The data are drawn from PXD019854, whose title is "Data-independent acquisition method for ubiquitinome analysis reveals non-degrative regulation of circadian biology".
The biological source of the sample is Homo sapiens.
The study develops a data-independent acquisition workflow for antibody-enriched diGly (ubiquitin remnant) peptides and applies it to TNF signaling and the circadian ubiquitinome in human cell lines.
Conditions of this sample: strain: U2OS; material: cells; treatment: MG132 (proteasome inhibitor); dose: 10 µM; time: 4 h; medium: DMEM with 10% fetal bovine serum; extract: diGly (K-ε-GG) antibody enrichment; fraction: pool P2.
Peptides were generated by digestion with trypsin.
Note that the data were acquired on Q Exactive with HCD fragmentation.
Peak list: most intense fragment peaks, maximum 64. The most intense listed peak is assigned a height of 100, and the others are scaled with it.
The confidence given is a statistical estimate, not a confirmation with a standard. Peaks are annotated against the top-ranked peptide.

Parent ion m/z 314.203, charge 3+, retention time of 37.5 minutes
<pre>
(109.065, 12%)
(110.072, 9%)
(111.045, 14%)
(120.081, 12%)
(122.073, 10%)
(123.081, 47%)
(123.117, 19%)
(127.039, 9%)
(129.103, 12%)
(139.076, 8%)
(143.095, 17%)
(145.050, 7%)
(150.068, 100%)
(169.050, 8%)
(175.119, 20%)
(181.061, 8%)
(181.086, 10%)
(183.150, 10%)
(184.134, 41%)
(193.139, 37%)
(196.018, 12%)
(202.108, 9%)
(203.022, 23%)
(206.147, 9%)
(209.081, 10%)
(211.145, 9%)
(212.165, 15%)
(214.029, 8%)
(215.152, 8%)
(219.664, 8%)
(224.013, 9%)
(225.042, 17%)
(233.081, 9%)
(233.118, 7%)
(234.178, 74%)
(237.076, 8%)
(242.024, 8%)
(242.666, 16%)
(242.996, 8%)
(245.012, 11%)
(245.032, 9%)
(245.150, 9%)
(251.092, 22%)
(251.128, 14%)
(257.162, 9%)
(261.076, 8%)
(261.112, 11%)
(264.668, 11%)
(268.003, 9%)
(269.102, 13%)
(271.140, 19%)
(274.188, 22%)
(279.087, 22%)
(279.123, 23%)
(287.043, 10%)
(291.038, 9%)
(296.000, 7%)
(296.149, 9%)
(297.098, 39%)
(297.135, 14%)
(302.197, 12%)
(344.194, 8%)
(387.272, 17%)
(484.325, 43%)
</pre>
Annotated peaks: y1 175.119, a1 215.152, y4++ 242.666, y2-NH3 257.162, y2 274.188, b2 344.194, y3 387.272, y4 484.325
Proposed sequence: K(gg)TLPIVR (confidence 90%)
Mods: a diglycine remnant of ubiquitin on K1
Chemical formula: C42H77N13O11
Matched intensity: 14%
Cleavages seen: 5 of 6
From protein: Protein unc-13 homolog C (UNC13C, Q8NB66)
Organism: Homo sapiens
Order taken from the database: K1-T2